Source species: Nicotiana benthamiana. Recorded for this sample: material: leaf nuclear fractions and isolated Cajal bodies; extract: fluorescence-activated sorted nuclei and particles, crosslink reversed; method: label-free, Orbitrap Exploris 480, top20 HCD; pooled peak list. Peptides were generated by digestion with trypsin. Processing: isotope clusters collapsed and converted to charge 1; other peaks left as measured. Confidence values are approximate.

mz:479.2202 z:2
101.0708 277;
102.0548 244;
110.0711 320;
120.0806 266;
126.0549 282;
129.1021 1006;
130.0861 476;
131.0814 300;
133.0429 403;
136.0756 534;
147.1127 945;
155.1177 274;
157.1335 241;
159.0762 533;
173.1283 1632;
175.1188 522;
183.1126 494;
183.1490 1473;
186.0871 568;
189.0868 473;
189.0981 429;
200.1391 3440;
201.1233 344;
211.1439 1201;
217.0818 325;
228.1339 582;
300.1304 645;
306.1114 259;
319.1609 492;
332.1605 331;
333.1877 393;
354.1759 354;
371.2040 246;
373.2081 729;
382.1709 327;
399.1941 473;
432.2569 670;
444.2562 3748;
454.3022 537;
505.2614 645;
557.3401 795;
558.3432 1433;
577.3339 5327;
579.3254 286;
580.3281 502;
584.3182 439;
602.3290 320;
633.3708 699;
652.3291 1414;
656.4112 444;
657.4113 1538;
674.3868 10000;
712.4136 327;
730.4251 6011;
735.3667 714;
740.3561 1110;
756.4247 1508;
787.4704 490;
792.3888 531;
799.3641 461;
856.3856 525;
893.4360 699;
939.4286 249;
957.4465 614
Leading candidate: TGM[Oxidation]FSVGDK
Reliability: 0.90
Runners-up: none in contention
Modifications: oxidation on M3
Formula: C40H64N10O15S
Theoretical neutral mass: 956.4273 Da
Matched intensity: 13%
Bond coverage: 6 of 8
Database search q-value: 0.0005
Precursor neutral mass: 956.426 Da
Fragment assignments:
* 147.1127 = y1
* 319.1609 = y3
* 505.2614 = y5
* 652.3291 = y6
* 799.3641 = y7
* 856.3856 = y8
* 159.0762 = b2
* 306.1114 = b3
* 129.1021 = y1-H2O
* 130.0861 = y1-NH3
* 735.3667 = y7-CH4SO
* 792.3888 = y8-CH4SO
* 131.0814 = a2
* 120.0806 = immonium F